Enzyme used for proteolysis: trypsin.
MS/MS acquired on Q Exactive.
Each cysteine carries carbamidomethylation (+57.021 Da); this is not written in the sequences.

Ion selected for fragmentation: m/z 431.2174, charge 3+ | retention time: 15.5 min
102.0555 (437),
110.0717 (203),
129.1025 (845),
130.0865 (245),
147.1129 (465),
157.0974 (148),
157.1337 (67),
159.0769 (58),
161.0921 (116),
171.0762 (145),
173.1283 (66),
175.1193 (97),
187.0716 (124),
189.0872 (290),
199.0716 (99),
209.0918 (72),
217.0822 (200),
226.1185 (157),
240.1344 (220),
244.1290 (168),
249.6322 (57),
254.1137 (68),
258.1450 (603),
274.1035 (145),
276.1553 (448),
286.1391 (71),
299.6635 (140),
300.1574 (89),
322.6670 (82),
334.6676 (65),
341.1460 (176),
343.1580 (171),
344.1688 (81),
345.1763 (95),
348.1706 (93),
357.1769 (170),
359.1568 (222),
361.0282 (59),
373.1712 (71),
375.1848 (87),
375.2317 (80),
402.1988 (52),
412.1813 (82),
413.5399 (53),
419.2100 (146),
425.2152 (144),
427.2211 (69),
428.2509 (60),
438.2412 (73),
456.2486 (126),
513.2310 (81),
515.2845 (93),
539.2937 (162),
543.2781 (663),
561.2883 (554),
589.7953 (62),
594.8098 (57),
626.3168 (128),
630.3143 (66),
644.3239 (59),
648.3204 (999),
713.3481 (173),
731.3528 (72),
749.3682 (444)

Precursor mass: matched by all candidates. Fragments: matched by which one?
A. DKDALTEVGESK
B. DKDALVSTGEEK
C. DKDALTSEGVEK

Choice C (DKDALTSEGVEK).

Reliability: firm
Matched peaks:
  147.1129 y1
  276.1553 y2
  561.2883 y5
  648.3204 y6
  749.3682 y7
  375.1848 y7++
  244.1290 b2
  359.1568 b3
  543.2781 b5
  644.3239 b6
  322.6670 b6++
  731.3528 b7
  129.1025 y1-H2O
  130.0865 y1-NH3
  258.1450 y2-H2O
  630.3143 y6-H2O
  226.1185 b2-H2O
  341.1460 b3-H2O
  171.0762 b3-H2O++
  412.1813 b4-H2O
  626.3168 b6-H2O
  713.3481 b7-H2O
  357.1769 b7-H2O++
  515.2845 a5
  425.2152 precursor-H2O+++
  157.0974 int(GV)
  159.0769 int(DA-CO)
  161.0921 int(TS-CO)
  187.0716 int(DA)
  189.0872 int(TS)
  199.0716 int(SE-H2O)
  217.0822 int(SE)
  274.1035 int(SEG)
  286.1391 int(EGV)
  300.1574 int(DAL)
  373.1712 int(SEGV)
  428.2509 int(KDAL)
  102.0555 imm E